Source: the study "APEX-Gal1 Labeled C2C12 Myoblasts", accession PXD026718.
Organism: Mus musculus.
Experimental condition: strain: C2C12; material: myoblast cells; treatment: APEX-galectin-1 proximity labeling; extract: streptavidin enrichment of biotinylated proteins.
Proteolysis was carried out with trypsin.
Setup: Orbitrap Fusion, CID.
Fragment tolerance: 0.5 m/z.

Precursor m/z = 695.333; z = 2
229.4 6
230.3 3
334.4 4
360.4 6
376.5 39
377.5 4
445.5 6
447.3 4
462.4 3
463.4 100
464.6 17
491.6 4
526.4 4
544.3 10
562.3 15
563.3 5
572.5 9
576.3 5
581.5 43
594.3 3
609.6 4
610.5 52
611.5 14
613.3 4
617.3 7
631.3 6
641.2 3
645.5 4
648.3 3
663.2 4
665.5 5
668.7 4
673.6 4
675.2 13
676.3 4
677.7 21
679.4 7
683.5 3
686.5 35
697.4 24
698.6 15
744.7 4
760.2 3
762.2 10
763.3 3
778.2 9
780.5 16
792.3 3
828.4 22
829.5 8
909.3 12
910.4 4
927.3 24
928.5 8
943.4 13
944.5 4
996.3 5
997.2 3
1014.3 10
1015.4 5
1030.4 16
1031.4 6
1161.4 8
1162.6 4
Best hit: VEMSDMSFSK[+229.1629]
Estimated confidence: 99%
Formula: C56[13C]4H97N12[15N]O20S2 | Matched intensity: 81% | Taxon: Mus musculus | Precursor neutral mass: 1388.651 Da | Stretches of unproven order: V1-E2
Peak identities:
229.4 6 unassigned
230.3 3 unassigned
334.4 4 unassigned
360.4 6 b3
376.5 39 y1
377.5 4 y1 iso1
445.5 6 y2-H2O
447.3 4 b4
462.4 3 unassigned
463.4 100 y2
464.6 17 y2 iso1
491.6 4 unassigned
526.4 4 unassigned
544.3 10 b5-H2O
562.3 15 b5
563.3 5 b5 iso1
572.5 9 y8-H2O++
576.3 5 unassigned
581.5 43 y8++
594.3 3 unassigned
609.6 4 unassigned
610.5 52 y3
611.5 14 y3 iso1
613.3 4 unassigned
617.3 7 unassigned
631.3 6 unassigned
641.2 3 unassigned
645.5 4 unassigned
648.3 3 unassigned
663.2 4 unassigned
665.5 5 unassigned
668.7 4 unassigned
673.6 4 unassigned
675.2 13 b6-H2O
676.3 4 b6-H2O iso1
677.7 21 unassigned
679.4 7 y4-H2O
683.5 3 unassigned
686.5 35 prec-H2O++
697.4 24 y4
698.6 15 unassigned
744.7 4 unassigned
760.2 3 unassigned
762.2 10 b7-H2O
763.3 3 b7-H2O iso1
778.2 9 unassigned
780.5 16 b7
792.3 3 unassigned
828.4 22 y5
829.5 8 y5 iso1
909.3 12 b8-H2O
910.4 4 b8-H2O iso1
927.3 24 b8
928.5 8 b8 iso1
943.4 13 y6
944.5 4 y6 iso1
996.3 5 b9-H2O
997.2 3 b9-H2O iso1
1014.3 10 b9
1015.4 5 b9 iso1
1030.4 16 y7
1031.4 6 y7 iso1
1161.4 8 y8
1162.6 4 y8 iso1